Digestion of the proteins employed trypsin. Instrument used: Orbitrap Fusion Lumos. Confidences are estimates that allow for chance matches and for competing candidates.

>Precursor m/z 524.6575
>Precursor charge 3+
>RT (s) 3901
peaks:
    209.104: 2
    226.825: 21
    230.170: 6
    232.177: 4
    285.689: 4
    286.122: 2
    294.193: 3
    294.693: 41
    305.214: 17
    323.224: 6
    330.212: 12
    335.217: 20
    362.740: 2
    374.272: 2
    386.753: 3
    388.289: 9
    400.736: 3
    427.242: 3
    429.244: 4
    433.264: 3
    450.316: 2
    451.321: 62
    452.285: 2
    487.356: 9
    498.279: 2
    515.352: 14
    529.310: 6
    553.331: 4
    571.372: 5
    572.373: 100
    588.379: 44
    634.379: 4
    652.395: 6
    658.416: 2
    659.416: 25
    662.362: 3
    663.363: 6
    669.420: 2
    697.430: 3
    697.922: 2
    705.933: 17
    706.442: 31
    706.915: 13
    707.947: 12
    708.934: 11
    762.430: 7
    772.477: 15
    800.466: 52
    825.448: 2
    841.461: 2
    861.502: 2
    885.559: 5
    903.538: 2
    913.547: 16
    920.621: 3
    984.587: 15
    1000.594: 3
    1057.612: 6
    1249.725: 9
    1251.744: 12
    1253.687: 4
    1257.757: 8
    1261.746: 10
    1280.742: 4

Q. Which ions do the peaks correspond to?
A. y1 +K[+304.2071] (451.321), y2 +H (588.379), y2++ (294.693), y3 +A (659.416), y3++ (330.212), y4++ +L (386.753), y5 +M (903.538), y6 +P (1000.594), y7 +G (1057.612), y7++ (529.310), b2 +[+304.2071]-PL (515.352), b3 +G (572.373), b4 +P (669.420), b5 +M (800.466), b6 +L (913.547), b7 +A (984.587), a1 (374.272), a2 (487.356), a6 (885.559), internal AH (209.104), internal GPM (286.122), whole tag (305.214)

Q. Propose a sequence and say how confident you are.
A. [+304.2071]-PLGPMLAHK[+304.2071]
Reliability: near certain, 99%
Lower-ranked matches: none in contention

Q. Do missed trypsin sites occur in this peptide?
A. No site was missed.